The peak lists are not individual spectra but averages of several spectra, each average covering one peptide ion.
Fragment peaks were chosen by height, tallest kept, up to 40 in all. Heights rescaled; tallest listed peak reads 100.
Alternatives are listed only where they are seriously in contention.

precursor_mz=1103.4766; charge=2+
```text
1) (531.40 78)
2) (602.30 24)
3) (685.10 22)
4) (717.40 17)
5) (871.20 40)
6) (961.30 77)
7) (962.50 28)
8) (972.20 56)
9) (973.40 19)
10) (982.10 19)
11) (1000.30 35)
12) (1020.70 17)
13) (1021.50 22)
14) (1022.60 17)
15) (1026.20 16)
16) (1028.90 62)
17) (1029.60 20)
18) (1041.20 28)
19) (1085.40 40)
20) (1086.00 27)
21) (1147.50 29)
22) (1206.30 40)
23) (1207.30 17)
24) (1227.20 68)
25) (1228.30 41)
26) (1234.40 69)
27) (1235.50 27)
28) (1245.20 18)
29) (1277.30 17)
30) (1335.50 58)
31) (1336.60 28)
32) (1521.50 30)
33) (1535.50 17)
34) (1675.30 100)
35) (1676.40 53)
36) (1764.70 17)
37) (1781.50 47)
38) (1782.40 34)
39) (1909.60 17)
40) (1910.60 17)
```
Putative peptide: Q[-17.0265]TDVEEWTSWDEDAPTSVK
Chance of being right: 0.90
Matched intensity: 54% | Backbone bonds with an ion: 8 of 18 | Protein's organism: Rattus norvegicus
Labelled peaks:
```text
1) (531.40 78) y5+
2) (602.30 24) y6+
3) (685.10 22) b6+
4) (717.40 17) y7+
5) (871.20 40) b7+
6) (961.30 77) y9+
7) (962.50 28) unknown
8) (972.20 56) b8+
9) (973.40 19) unknown
10) (982.10 19) unknown
11) (1000.30 35) unknown
12) (1020.70 17) unknown
13) (1021.50 22) unknown
14) (1022.60 17) unknown
15) (1026.20 16) unknown
16) (1028.90 62) unknown
17) (1029.60 20) unknown
18) (1041.20 28) b9-H2O+
19) (1085.40 40) unknown
20) (1086.00 27) unknown
21) (1147.50 29) y10+
22) (1206.30 40) unknown
23) (1207.30 17) unknown
24) (1227.20 68) unknown
25) (1228.30 41) unknown
26) (1234.40 69) y11+
27) (1235.50 27) y11+ iso1
28) (1245.20 18) b10+
29) (1277.30 17) unknown
30) (1335.50 58) y12+
31) (1336.60 28) y12+ iso1
32) (1521.50 30) y13+
33) (1535.50 17) unknown
34) (1675.30 100) b14+
35) (1676.40 53) b14+ iso1
36) (1764.70 17) unknown
37) (1781.50 47) unknown
38) (1782.40 34) unknown
39) (1909.60 17) unknown
40) (1910.60 17) unknown
```

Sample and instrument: Sample from Rattus norvegicus. MS/MS fragmentation: CID. Fragment m/z values are accurate only to about 0.5.